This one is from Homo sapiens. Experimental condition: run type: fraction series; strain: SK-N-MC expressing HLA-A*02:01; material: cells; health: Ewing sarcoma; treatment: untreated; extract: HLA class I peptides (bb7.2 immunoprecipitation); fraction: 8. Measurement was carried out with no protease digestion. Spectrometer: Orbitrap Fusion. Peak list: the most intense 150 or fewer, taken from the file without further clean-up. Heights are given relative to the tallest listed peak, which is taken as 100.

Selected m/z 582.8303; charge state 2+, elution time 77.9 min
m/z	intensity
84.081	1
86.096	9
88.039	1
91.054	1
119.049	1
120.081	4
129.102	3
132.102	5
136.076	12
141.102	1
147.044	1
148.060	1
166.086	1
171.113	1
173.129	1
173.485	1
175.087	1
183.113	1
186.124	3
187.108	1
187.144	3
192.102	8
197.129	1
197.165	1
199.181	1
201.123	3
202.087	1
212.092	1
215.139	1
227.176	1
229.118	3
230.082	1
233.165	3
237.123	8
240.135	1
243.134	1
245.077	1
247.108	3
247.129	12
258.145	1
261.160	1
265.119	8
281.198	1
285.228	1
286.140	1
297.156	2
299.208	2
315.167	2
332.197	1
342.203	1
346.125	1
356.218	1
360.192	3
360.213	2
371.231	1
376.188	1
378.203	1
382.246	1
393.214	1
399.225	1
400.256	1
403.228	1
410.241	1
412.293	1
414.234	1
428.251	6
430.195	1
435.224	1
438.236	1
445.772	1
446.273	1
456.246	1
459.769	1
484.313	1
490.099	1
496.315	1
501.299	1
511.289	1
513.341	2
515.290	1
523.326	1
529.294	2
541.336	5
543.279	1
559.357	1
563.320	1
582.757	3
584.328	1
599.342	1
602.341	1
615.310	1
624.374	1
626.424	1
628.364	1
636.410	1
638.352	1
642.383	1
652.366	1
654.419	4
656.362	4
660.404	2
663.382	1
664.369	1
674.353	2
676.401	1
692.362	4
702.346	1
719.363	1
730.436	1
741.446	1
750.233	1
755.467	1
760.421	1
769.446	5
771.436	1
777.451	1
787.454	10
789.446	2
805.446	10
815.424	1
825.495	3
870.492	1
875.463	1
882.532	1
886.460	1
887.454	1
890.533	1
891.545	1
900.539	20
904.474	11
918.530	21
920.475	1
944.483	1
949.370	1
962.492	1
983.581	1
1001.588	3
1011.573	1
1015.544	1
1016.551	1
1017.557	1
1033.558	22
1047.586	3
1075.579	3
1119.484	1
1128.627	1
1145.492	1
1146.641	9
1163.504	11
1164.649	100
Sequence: YTIGKEIIDL
Confidence: firm, 99%
PTMs: none
Formula: C54H89N11O17
Calculated mass: 1163.6438 Da
Error: +1.9 ppm
Bonds covered: 9 of 9
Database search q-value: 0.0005
Peak identities: immonium K-NH3 84.081, immonium L/I 86.096, immonium D 88.039, y(1) 132.102, immonium Y 136.076, internal-IG 171.113, internal-GK 186.124, internal-TI-CO 187.144, internal-TI-H2O 197.129, internal-II-CO 199.181, internal-TI 215.139, internal-II 227.176, y(2)-H2O 229.118, a(2) 237.123, internal-KE-H2O 240.135, internal-EI 243.134, b(2)-H2O 247.108, y(2) 247.129, internal-KE 258.145, b(2) 265.119, internal-GKE-H2O 297.156, internal-IGK 299.208, internal-GKE 315.167, y(3)-H2O 342.203, internal-EII 356.218, b(3)-H2O 360.192, y(3) 360.213, internal-KEI 371.231, b(3) 378.203, internal-TIGK 400.256, b(7) 2+ 403.228, internal-IGKE 428.251, b(4) 435.224, b(8) 2+ 459.769, internal-KEII 484.313, y(9) 2+ 501.299, b(5) 563.320, y(5) 602.341, a(6) 664.369, b(6)-H2O 674.353, b(6) 692.362, y(6) 730.436, y(7)-H2O 769.446, a(7) 777.451, y(7) 787.454, b(7) 805.446, y(8)-H2O 882.532, a(8) 890.533, y(8) 900.539, b(8) 918.530, y(9)-H2O 983.581, y(9) 1001.588, b(9)-H2O 1015.544, b(9)-H2O isotope 1016.551, b(9) 1033.558, precursor 1164.649
Likely also present: FLDETLRSLA (2+, m/z 582.82): b(2) 261.160, b(3) 376.188, y(4) 446.273, y(5) 559.357, y(6) 660.404, b(6) 719.363, y(7) 789.446, b(7) 875.463, y(8) 904.474, b(8) 962.492, y(9) 1017.557, b(9) 1075.579